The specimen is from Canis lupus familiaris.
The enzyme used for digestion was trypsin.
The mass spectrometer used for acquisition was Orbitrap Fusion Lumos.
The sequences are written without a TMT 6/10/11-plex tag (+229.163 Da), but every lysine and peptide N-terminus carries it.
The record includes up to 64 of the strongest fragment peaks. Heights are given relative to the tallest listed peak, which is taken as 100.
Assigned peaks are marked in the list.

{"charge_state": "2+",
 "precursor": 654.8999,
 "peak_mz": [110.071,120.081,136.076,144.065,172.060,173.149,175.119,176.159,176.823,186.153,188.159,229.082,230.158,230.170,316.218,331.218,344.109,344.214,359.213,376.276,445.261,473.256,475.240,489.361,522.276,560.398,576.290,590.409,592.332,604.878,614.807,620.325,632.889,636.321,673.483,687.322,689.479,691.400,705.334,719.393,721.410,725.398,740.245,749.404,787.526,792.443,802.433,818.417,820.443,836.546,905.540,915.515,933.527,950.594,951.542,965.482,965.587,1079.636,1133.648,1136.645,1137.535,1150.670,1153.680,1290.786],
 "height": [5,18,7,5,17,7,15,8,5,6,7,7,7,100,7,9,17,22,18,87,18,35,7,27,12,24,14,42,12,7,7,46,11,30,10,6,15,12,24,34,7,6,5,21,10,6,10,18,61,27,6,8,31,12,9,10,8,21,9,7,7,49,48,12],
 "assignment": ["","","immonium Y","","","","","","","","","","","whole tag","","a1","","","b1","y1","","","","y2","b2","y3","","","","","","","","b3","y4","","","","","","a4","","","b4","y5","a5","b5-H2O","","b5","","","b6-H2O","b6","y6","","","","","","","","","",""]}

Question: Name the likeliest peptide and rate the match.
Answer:
* EYNLALK: 99%

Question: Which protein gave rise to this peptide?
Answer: Leucine-rich repeat-containing protein 41 (LRRC41, A0A8P0TEU9), residues 643 to 649.

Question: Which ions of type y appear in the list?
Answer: y1, y2, y3, y4, y5 and y6.

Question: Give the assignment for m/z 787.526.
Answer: Assignment for m/z 787.526: y5, i.e. the last 5 residues (NLALK), charge 1+.